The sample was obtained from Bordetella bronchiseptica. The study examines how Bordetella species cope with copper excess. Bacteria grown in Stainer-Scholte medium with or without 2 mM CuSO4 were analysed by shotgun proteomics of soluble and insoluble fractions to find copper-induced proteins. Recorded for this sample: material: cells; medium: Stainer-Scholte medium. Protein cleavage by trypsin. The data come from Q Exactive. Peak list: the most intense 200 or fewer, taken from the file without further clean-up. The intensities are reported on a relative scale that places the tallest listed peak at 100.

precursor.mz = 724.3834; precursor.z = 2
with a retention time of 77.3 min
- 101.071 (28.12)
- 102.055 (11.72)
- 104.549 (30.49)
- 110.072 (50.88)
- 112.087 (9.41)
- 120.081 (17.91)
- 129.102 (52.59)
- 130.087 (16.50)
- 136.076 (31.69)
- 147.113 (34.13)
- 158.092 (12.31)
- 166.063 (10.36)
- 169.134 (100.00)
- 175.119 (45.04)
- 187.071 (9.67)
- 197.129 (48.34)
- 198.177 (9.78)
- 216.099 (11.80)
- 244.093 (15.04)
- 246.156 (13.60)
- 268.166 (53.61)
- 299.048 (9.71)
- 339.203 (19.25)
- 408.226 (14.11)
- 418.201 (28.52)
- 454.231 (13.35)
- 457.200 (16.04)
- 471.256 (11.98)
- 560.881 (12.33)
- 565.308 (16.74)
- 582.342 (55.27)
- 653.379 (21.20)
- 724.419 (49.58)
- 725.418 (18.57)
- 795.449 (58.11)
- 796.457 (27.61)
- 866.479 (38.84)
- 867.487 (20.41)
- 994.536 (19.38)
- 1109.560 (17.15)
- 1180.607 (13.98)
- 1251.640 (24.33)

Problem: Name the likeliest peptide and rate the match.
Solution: PVAADQAAAAPPAAAR (confidence 0.99)

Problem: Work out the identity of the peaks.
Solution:
175.119,y1
246.156,y2
582.342,y6
653.379,y7
795.449,y9
866.479,y10
994.536,y11
1109.560,y12
1180.607,y13
1251.640,y14
197.129,b2
268.166,b3
339.203,b4
454.231,b5
158.092,y1-NH3
565.308,y6-NH3
169.134,a2
187.071,int. AD
216.099,int. DQ-CO
244.093,int. DQ
408.226,int. PPAAA
101.071,immonium Q
112.087,immonium R-NH3
796.457,y9 isotope
867.487,y10 isotope

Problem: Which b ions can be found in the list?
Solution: b2, b3, b4 and b5.

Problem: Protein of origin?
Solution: Imidazole glycerol phosphate synthase subunit HisH (hisH, Q7WDY1), residues 118 to 133.

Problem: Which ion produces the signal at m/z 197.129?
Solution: The ion b2 gives the peak at m/z 197.129; it corresponds to the first 2 residues (PV), charge 1+.

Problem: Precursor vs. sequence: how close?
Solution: The theoretical value, m/z 724.3862, yields a relative error of -3.9 ppm.